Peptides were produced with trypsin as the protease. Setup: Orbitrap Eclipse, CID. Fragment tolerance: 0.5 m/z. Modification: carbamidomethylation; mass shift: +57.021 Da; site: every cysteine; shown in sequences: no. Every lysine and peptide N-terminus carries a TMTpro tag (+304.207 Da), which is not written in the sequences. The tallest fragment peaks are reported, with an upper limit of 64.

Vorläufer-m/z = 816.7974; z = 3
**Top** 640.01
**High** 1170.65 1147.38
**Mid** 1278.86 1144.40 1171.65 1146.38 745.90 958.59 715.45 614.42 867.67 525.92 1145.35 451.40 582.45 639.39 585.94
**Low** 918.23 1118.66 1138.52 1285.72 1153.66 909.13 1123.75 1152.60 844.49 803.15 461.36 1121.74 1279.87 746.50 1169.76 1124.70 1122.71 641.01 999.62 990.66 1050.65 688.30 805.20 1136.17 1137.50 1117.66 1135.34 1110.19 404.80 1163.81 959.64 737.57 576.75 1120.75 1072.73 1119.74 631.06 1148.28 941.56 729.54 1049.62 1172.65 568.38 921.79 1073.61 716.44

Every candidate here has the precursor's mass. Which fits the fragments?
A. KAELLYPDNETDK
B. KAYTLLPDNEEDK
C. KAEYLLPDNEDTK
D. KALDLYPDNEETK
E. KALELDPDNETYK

E, sequence KALELDPDNETYK. For the b and y ions, the match counts are 11 for A, 6 for B, 5 for C, 8 for D and 25 for E.

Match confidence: 99%
Matched peaks:
mz,ion
451.40,y1
461.36,b3 2+
525.92,b4 2+
582.45,b5 2+
585.94,y7 2+
614.42,y2
640.01,b6 2+
715.45,y3
716.44,y3 iso1
745.90,b8 2+
803.15,b9 2+
844.49,y4
867.67,b10 2+
909.13,b11-H2O 2+
918.23,b11 2+
958.59,y5
959.64,y5 iso1
990.66,b12-H2O 2+
999.62,b12 2+
1152.60,y7-H2O
1153.66,y7-NH3
1170.65,y7
1171.65,y7 iso1
1278.86,b6
1279.87,b6 iso1
1285.72,y8